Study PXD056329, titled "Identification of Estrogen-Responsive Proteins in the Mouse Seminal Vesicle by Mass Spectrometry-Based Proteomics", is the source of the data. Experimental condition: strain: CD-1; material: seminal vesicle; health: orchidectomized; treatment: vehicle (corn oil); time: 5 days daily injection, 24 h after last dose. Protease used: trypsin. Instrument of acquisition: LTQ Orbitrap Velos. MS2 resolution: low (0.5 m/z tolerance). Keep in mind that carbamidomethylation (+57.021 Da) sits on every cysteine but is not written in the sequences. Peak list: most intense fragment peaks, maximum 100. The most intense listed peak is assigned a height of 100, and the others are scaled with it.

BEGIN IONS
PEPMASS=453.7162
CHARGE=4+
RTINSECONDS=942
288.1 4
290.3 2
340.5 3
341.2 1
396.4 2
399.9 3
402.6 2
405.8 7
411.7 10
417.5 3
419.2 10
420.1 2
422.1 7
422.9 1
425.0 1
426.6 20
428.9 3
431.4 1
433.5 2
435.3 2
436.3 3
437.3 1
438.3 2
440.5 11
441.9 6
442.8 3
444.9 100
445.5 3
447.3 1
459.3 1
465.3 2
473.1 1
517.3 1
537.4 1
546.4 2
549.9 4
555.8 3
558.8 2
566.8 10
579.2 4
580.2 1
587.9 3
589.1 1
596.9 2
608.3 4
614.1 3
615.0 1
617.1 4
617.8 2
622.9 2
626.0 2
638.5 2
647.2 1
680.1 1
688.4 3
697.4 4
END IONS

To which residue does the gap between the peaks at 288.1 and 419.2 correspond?
The gap is 131.1, which matches methionine (M), residue mass 131.0.

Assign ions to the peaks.
419.2 is y3, 566.8 is b10 2+, 288.1 is y2, 697.4 is b12 2+, 579.2 is y4, 420.1 is y3 iso1, 580.2 is y4 iso1

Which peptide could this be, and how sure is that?
KETCTTKPGETCMIR
Match confidence: almost certain, 99%
Other candidates: nothing close

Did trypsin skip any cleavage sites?
1 left uncut: after K1.

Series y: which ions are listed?
y2, y3 and y4.